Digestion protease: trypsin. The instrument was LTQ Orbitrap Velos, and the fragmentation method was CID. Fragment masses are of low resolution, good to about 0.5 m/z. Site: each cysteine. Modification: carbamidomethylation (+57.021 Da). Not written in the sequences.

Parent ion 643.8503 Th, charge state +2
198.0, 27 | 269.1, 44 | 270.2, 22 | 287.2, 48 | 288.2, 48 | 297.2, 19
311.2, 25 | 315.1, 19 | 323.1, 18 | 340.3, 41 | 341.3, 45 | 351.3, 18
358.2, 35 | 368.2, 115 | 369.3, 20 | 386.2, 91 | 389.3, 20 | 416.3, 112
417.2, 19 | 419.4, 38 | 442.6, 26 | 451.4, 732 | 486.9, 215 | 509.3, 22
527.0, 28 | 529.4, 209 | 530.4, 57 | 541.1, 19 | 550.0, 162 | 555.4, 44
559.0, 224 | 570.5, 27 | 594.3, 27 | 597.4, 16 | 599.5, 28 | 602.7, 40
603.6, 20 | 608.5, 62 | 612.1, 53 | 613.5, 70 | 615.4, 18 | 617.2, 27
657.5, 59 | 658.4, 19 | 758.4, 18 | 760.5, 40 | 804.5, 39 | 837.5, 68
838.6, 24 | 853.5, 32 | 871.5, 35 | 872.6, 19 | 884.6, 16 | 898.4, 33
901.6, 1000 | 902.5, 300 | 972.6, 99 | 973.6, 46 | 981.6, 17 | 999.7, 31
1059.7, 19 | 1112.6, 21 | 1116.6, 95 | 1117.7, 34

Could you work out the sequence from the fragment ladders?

The precursor at m/z 643.8503, charge 2+, has a neutral mass of 1285.686 Da.

y series from the C-terminal end, starting value H2O + H+ (19.018):
y ion 416.3: +397.3 = residues left unassigned
y ion 529.4: +113.1 = L/I
y ion 657.5: +128.1 = K/Q
y ion 804.5: +147.0 = maybe F, or M(+15.99)
y ion 901.6: +97.1 = P
y ion 972.6: +71.0 = A
y ion 1116.6: +144.0 = a mass that would fit G + S
From the last y ion to the intact peptide (MH+): 170.1 = a mass that would fit A + V, or G + L/I

b-ion series, N-terminus onward, starting at 1.007 (a proton):
b ion 386.2: +385.2 = residues left unassigned
b ion 758.4: +372.2 = maybe W + W
b ion 871.5: +113.1 = L/I
b ion 999.7: +128.2 = K/Q
b ion 1112.6: +112.9 = L/I
From the end of the b ladder to the whole peptide (MH+, less water): 156.1 = R

From these steps alone: (170.1 Da)(144.0 Da)AP(147.0 Da)(K/Q)L(K/Q)LR. Any L could be I.

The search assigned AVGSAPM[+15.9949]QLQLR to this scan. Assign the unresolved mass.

- AV: calculated 170.106, observed 170.1
- GS: calculated 144.053, observed 144.0
- M[+15.9949]: calculated 147.035, observed 147.0
Peptide mass: 1285.681 Da (calculated).

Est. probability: 0.99
Labelled peaks: a4 287.2 | b4-H2O 297.2 | a5 358.2 | b5-H2O 368.2 | b5-H2O 13C 369.3 | b5 386.2 | y3 416.3 | y3 13C 417.2 | y7++ 451.4 | y8++ 486.9 | y4 529.4 | y10-H2O++ 550.0 | y10++ 559.0 | y11++ 608.5 | y5 657.5 | y5 13C 658.4 | b8 758.4 | y6 804.5 | b9-H2O 853.5 | b9 871.5 | b9 13C 872.6 | y7 901.6 | y7 13C 902.5 | y8 972.6 | y8 13C 973.6 | b10-H2O 981.6 | b10 999.7 | b11 1112.6 | y10 1116.6 | y10 13C 1117.7